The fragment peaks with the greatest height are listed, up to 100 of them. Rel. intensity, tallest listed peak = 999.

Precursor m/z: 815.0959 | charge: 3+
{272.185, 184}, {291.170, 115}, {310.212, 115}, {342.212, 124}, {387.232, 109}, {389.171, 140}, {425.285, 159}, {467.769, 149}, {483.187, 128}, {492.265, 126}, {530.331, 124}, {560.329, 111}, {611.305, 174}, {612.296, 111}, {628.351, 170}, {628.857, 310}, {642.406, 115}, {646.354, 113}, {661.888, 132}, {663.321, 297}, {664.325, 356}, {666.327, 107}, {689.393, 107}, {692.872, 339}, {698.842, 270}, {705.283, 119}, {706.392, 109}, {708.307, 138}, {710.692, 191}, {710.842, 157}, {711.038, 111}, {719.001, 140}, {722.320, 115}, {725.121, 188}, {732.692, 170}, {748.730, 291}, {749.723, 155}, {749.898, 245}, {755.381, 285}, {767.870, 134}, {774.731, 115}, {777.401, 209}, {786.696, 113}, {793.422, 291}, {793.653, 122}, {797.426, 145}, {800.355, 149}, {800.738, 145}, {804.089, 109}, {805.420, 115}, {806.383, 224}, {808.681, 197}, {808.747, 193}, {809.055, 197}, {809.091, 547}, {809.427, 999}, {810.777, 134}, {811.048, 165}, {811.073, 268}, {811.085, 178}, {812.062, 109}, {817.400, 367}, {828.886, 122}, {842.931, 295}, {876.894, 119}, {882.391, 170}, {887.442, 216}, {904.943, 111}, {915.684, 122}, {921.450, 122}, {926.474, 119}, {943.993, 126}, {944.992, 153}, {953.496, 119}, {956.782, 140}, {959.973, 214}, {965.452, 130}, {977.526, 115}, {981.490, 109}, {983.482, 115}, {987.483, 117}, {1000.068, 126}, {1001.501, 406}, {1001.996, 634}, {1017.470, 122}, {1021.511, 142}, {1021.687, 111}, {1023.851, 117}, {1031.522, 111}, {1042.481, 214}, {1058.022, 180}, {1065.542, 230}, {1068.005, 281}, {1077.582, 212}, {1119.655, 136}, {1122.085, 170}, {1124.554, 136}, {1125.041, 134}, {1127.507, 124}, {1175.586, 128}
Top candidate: LSLKDLYTIAHENGELNLQSGK (confidence 0.99)
Mods: none
Chemical formula: C107H175N29O36
Calculated mass: 2442.2755 Da
Precursor error: -3.9 ppm
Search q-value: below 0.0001
Measured neutral mass: 2442.266 Da
Labelled peaks:
291.170: y3
467.769: b8++
628.351: b11++
646.354: y6
663.321: y12++
692.872: b12++
698.842: y13++
749.898: b13++
755.381: y14++
777.401: y21+++
809.091: precursor-H2O+++
809.427: precursor-NH3+++
842.931: b15++
887.442: y16++
943.993: y17++
1001.501: y18++
1001.996: y18++ iso1
1065.542: y19++
1122.085: y20++

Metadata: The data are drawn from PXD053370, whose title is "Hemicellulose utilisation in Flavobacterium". organism=Flavobacterium sp. F52. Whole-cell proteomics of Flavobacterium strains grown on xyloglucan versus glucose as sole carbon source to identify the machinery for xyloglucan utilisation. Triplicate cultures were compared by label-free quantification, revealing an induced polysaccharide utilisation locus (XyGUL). The sample: strain: DSM2064 (UW101); material: whole cells; medium: minimal A medium with xyloglucan. The protease used was trypsin. Instrument of acquisition: Orbitrap Fusion.